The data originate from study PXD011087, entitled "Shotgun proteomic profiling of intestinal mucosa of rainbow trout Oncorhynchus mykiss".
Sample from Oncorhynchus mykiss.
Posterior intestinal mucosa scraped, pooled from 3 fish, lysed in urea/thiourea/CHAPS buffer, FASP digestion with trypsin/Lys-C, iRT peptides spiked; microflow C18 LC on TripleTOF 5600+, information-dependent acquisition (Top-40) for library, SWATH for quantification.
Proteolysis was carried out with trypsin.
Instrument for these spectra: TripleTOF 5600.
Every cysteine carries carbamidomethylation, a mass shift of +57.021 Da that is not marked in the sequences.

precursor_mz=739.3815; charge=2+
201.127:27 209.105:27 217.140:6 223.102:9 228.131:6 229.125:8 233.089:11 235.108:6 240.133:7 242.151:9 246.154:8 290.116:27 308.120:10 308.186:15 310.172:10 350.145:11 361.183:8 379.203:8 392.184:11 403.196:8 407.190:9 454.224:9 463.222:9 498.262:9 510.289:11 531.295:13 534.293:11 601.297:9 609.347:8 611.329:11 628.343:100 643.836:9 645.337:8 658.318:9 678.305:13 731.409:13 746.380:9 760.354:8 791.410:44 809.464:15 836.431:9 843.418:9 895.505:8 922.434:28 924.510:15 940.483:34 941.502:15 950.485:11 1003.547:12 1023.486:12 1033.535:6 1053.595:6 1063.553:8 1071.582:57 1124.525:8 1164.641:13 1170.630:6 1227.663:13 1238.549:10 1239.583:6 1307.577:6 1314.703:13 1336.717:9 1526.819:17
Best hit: YSGVFDSIVTVYK, high, 99%
Modifications: none; Mass error: -1.1 ppm; Share of listed intensity explained: 24%; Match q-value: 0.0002
Identified fragments: 223.102 is a2, 233.089 is b2-H2O, 290.116 is b3-H2O, 308.120 is b3, 310.172 is y2, 407.190 is b4, 510.289 is y4, 609.347 is y5, 809.464 is y7, 924.510 is y8, 1071.582 is y9, 1170.630 is y10, 1227.663 is y11, 1314.703 is y12